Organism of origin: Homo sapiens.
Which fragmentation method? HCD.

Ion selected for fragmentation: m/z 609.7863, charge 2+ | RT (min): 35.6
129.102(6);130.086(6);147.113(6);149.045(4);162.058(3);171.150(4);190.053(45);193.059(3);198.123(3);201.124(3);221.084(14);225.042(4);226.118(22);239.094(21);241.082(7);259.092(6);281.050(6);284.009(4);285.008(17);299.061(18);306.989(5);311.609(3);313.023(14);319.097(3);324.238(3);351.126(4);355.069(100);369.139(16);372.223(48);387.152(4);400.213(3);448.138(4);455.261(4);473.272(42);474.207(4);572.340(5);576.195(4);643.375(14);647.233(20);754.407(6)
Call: [Acetyl]-M[Oxidation]EEQAVTPQK (99%)
Formula: C50H83N13O20S | Precursor mass error: -1.4 ppm | Protein: Cilia- and flagella-associated protein 119 (CFAP119, A1A4V9) | Location: 250-259 | Order not shown by the fragments: P8-Q9
Fragment assignments: 372.223 [y_3]; 190.053 [b_1]; 473.272 [y_4]; 226.118 [int(PQ)]; 647.233 [b_5]; 369.139 [int(EEQ-H2O)]; 643.375 [y_6]; 241.082 [int(EE-H2O)]; 754.407 [y_7-NH3]; 147.113 [y_1]; 130.086 [y_1-NH3]; 129.102 [y_1-H2O]; 259.092 [int(EE)]; 572.340 [y_5]; 448.138 [b_3]; 455.261 [y_4-H2O]; 387.152 [int(EEQ)]; 576.195 [b_4]; 201.124 [int(VT)]; 319.097 [b_2]; 198.123 [int(PQ-CO)]; 162.058 [a_1]